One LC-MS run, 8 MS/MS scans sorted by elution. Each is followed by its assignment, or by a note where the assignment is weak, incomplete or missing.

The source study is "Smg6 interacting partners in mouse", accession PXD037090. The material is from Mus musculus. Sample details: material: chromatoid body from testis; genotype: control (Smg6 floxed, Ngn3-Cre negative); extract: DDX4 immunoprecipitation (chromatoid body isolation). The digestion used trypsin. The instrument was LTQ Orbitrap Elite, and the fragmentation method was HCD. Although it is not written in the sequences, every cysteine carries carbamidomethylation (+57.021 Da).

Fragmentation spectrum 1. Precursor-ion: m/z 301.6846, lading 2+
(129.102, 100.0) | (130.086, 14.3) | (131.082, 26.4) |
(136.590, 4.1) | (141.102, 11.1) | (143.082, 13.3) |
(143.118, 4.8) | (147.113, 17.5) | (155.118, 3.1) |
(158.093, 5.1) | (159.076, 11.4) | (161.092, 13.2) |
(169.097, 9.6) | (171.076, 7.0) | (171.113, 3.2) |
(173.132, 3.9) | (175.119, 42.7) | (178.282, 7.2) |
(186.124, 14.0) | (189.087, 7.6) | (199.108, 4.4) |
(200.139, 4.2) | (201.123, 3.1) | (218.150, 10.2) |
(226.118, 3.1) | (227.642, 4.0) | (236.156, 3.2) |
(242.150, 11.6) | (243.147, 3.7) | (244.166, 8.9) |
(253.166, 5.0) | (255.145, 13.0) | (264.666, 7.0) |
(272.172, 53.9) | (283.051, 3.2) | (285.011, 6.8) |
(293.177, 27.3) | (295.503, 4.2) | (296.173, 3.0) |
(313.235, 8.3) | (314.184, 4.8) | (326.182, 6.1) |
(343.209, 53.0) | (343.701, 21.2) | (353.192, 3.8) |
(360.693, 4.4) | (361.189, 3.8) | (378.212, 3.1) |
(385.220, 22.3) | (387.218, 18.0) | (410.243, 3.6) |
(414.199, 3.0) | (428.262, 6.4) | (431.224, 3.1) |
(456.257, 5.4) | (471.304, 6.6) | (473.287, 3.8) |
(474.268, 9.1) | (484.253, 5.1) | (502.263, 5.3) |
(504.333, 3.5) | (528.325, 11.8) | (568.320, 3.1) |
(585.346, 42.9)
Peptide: KAAGGAK
Reliability: 80%
Peak labels:
147.113  y1
218.150  y2
474.268  y6
200.139  b2
385.220  b5
456.257  b6
129.102  y1-H2O
130.086  y1-NH3
201.123  y2-NH3
314.184  y4-H2O
253.166  b3-H2O
428.262  a6

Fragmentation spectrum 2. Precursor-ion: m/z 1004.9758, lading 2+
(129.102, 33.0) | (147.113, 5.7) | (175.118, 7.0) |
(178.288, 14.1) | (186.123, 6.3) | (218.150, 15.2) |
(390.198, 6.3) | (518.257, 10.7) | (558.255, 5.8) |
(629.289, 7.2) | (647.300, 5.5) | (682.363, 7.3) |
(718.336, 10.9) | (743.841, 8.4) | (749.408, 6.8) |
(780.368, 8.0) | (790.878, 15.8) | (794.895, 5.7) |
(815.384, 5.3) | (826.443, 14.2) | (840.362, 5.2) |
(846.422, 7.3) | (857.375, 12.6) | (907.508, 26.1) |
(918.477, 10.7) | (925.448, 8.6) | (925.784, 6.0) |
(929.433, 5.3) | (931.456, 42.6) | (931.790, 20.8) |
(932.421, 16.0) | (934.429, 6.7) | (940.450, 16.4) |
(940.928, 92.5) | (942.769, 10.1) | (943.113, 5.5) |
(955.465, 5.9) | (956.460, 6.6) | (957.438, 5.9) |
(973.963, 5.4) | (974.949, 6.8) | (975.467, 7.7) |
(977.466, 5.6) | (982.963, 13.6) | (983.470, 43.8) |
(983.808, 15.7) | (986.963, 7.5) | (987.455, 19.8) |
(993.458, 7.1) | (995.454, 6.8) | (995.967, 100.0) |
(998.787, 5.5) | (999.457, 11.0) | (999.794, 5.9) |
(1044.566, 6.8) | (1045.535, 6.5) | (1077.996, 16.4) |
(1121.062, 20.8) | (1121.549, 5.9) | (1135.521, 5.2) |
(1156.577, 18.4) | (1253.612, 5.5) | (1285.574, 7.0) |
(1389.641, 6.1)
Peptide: ELGETREREEQETTSSK
Reliability: 90%
Peak labels:
147.113  y1
780.368  y7
790.878  y13(2+)
940.450  y16(2+)
815.384  b7
743.841  b12(2+)
129.102  y1-H2O
995.967  precursor-H2O(2+)

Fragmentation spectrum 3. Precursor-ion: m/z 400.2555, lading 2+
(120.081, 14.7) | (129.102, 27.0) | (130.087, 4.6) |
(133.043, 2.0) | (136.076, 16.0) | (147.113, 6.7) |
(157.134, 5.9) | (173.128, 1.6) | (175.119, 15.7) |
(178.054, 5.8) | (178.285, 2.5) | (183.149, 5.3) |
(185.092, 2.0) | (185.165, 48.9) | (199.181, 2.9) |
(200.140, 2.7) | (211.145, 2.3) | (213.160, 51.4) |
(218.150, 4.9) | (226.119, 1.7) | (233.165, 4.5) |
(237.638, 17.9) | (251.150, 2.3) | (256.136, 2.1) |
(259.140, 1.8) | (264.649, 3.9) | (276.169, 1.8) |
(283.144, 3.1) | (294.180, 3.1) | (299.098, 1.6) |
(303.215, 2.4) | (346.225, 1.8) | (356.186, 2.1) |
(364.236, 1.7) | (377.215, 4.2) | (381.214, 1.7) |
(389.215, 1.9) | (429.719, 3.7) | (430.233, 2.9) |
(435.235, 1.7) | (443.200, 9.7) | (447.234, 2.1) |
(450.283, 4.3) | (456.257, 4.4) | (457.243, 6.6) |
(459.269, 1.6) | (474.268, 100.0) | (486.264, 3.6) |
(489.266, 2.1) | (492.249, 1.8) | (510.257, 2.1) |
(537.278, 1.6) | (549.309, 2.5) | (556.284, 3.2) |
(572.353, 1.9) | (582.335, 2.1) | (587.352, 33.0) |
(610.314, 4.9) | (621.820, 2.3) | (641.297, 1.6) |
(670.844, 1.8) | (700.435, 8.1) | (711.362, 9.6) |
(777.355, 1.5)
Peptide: VLIPTTR
Reliability: 99%
Peak labels:
175.119  y1
276.169  y2
377.215  y3
474.268  y4
237.638  y4(2+)
587.352  y5
294.180  y5(2+)
700.435  y6
213.160  b2
259.140  y2-NH3
456.257  y4-H2O
457.243  y4-NH3
185.165  a2
183.149  internal IP-CO
211.145  internal IP

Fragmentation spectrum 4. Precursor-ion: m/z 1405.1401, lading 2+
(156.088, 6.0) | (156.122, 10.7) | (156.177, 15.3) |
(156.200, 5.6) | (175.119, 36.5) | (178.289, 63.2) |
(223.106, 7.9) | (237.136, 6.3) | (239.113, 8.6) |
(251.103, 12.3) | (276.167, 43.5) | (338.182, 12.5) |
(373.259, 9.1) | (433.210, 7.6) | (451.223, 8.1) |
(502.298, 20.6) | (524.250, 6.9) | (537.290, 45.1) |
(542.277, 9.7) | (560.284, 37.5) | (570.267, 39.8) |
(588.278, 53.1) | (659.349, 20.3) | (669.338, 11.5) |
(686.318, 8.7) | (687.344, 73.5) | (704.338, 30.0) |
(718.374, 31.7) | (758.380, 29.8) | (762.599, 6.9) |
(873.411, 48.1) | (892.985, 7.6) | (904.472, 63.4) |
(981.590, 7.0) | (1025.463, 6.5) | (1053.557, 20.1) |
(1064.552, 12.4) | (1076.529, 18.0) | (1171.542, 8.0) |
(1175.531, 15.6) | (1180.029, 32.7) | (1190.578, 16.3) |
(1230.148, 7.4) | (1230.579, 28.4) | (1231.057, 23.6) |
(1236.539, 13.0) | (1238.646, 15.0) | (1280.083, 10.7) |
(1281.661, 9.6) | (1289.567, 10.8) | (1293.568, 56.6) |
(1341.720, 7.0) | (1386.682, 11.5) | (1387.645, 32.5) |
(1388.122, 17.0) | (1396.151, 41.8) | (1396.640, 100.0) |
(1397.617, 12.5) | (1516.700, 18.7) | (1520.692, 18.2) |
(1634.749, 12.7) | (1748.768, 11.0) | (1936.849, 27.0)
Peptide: SYVTHVADSTNNNLGCGDSVSEEVVR
Reliability: 99%
Peak labels:
175.119  y1
373.259  y3
502.298  y4
718.374  y6
904.472  y8
1076.529  y10
1236.539  y11
1293.568  y12
1520.692  y14
1634.749  y15
1748.768  y16
1936.849  y18
1180.029  y22(2+)
1280.083  y24(2+)
251.103  b2
451.223  b4
588.278  b5
687.344  b6
758.380  b7
873.411  b8
1175.531  b11
1289.567  b12
1516.700  b14
433.210  b4-H2O
570.267  b5-H2O
669.338  b6-H2O
223.106  a2
560.284  a5
659.349  a6
1396.151  precursor-H2O(2+)
1396.640  precursor-NH3(2+)
237.136  internal HV
239.113  internal TH
338.182  internal VTH

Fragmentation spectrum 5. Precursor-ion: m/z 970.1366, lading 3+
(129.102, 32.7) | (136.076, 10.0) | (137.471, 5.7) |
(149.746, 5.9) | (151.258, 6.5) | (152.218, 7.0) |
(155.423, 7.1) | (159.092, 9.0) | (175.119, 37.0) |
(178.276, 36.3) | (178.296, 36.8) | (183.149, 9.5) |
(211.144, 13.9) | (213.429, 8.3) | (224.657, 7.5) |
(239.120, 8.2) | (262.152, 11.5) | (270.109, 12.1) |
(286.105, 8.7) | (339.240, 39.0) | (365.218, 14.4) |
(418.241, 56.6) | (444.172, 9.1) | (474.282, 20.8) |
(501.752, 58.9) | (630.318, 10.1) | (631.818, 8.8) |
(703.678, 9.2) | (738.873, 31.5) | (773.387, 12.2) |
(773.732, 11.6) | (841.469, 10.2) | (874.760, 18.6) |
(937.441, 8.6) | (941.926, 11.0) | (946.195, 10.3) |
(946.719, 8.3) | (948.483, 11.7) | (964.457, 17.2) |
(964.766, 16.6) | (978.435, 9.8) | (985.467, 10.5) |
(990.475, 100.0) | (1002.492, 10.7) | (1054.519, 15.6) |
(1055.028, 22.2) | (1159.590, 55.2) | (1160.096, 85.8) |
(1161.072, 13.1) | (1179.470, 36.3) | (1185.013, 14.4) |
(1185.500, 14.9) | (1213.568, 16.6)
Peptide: ATDSSEPLKPYQDFVIDSREPDATAR
Reliability: 90%
Peak labels:
175.119  y1
418.241  y4
630.318  y6
1002.492  y9
501.752  y9(2+)
738.873  y13(2+)
990.475  y17(2+)
1054.519  y18(2+)
1159.590  y20(2+)
985.467  y9-NH3
1213.568  y11-NH3
270.109  b3-H2O
444.172  b5-H2O
964.457  precursor-NH3(3+)
183.149  internal PL-CO
211.144  internal PL
339.240  internal PLK
136.076  Y immonium
1055.028  y18(2+)+i
1160.096  y20(2+)+i

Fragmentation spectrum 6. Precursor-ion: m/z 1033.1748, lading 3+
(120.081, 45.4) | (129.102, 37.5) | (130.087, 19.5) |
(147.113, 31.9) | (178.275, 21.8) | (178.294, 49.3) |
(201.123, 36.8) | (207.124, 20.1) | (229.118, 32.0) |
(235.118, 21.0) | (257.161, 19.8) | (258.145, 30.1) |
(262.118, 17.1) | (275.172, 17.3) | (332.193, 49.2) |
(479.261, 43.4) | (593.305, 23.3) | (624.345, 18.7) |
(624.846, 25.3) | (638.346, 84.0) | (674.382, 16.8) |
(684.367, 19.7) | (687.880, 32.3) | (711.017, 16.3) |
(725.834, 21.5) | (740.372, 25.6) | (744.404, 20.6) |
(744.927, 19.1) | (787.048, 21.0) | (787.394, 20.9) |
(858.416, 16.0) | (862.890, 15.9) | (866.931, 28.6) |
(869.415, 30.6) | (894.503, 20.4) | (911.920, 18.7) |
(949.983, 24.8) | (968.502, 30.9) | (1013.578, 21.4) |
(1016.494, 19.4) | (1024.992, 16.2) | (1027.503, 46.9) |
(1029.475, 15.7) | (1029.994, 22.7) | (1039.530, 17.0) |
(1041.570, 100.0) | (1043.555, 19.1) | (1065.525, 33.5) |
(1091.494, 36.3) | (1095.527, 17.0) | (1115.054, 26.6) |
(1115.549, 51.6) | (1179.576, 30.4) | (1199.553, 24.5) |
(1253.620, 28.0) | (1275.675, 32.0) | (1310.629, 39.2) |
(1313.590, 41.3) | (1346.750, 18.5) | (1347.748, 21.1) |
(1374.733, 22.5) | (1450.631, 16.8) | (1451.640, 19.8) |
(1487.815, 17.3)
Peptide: EVLADRPLFPHVLCHNCAVEFNFGQK
Reliability: 99%
Peak labels:
147.113  y1
275.172  y2
332.193  y3
479.261  y4
593.305  y5
740.372  y6
869.415  y7
1039.530  y9
1199.553  y10
1313.590  y11
725.834  y12(2+)
911.920  y15(2+)
229.118  b2
684.367  b6
894.503  b8
1041.570  b9
1275.675  b11
638.346  b11(2+)
687.880  b12(2+)
949.983  b16(2+)
1029.994  b17(2+)
1065.525  b18(2+)
1115.054  b19(2+)
1179.576  b20(2+)
129.102  y1-H2O
130.087  y1-NH3
257.161  y2-H2O
258.145  y2-NH3
201.123  a2
1013.578  a9
1027.503  precursor-NH3(3+)
207.124  internal PH-CO
235.118  internal PH
262.118  internal FN
120.081  F immonium
1115.549  b19(2+)+i

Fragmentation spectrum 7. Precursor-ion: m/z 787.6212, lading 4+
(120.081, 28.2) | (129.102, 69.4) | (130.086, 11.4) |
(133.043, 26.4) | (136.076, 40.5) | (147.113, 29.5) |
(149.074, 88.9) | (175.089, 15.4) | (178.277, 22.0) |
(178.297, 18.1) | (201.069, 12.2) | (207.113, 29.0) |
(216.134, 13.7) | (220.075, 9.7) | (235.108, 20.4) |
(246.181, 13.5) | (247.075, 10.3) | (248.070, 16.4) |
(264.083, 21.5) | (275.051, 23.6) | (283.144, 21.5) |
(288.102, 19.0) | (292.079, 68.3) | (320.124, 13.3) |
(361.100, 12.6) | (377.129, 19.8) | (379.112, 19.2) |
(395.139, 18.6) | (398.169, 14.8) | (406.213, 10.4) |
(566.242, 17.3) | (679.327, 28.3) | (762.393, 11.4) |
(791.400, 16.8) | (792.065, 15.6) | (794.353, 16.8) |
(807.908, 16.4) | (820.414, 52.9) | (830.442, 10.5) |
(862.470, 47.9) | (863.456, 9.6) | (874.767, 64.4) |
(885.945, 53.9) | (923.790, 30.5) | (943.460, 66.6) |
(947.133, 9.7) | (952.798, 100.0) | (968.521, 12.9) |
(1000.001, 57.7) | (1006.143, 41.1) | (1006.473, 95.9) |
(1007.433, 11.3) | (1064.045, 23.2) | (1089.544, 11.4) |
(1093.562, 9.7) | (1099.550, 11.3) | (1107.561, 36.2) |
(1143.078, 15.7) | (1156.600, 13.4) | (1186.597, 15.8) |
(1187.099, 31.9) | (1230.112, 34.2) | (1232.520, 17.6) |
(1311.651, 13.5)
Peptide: MCSFYSSASKLDGVILRPEPDDLCCVK
Reliability: 99%
Peak labels:
147.113  y1
246.181  y2
406.213  y3
566.242  y4
679.327  y5
794.353  y6
1232.520  y10
807.908  y13(2+)
885.945  y15(2+)
943.460  y16(2+)
1000.001  y17(2+)
1064.045  y18(2+)
1107.561  y19(2+)
1143.078  y20(2+)
762.393  y20(3+)
1186.597  y21(2+)
791.400  y21(3+)
1230.112  y22(2+)
820.414  y22(3+)
1311.651  y23(2+)
874.767  y23(3+)
923.790  y24(3+)
952.798  y25(3+)
1006.143  y26(3+)
292.079  b2
379.112  b3
129.102  y1-H2O
130.086  y1-NH3
361.100  b3-H2O
264.083  a2
207.113  internal SF-CO
216.134  internal SK
220.075  internal CS-CO
235.108  internal SF
248.070  internal CS
377.129  internal CSF-H2O
395.139  internal CSF
398.169  internal SFY
120.081  F immonium
133.043  C(cam) immonium
136.076  Y immonium
1006.473  y26(3+)+i
1187.099  y21(2+)+i

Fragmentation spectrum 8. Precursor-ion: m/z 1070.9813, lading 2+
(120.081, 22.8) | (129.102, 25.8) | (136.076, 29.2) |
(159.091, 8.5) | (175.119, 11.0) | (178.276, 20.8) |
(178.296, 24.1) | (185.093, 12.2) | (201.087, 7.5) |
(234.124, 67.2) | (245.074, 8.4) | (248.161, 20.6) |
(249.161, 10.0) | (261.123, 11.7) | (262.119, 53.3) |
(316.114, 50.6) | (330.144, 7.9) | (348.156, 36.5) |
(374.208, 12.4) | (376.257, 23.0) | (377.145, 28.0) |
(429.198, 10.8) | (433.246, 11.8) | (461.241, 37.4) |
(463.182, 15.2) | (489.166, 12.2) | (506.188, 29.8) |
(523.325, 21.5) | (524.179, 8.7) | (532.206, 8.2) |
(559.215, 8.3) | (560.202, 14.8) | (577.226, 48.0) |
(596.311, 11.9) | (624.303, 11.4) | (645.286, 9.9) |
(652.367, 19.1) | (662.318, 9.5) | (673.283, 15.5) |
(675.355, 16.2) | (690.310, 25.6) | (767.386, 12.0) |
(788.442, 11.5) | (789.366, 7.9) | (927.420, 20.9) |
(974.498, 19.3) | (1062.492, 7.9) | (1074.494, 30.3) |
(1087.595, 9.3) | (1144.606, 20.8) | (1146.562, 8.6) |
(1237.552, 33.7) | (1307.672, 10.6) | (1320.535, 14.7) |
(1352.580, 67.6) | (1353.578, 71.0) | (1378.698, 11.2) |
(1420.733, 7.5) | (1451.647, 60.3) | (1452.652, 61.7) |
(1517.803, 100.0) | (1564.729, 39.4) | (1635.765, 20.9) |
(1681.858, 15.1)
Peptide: NFDEALVDYFCDEFKTK
Reliability: 99%
Peak labels:
248.161  y2
376.257  y3
523.325  y4
652.367  y5
767.386  y6
927.420  y7
1074.494  y8
1237.552  y9
1352.580  y10
1451.647  y11
1564.729  y12
1635.765  y13
262.119  b2
377.145  b3
506.188  b4
577.226  b5
690.310  b6
129.102  y1-H2O
489.166  b4-NH3
559.215  b5-H2O
560.202  b5-NH3
673.283  b6-NH3
234.124  a2
662.318  a6
201.087  internal EA
245.074  internal DE
316.114  internal DEA
429.198  internal DEAL
463.182  internal FDEA
120.081  F immonium
136.076  Y immonium
1353.578  y10+i
1452.652  y11+i